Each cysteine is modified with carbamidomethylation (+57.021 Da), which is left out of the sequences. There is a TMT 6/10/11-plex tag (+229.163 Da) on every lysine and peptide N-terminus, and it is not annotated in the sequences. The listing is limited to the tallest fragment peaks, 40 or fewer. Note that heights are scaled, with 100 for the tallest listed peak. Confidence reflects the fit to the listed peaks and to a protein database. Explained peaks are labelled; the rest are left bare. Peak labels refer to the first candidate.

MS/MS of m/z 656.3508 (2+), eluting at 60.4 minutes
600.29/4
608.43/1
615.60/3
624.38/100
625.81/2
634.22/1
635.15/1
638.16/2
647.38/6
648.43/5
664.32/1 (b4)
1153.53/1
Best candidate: TAM[+15.9949]DNASK (60%)
Observed mass: 1310.687 Da

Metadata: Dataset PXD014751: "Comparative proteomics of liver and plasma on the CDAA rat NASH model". Taxon: Rattus norvegicus. Recorded for this sample: strain: Han Wistar (RjHan:WI); time: 12 weeks on diet; diet: CDAA and CSAA animals mixed in one TMT plex. The protease here was trypsin. Acquired on Orbitrap Fusion Lumos with CID. Fragment m/z values are accurate only to about 0.5.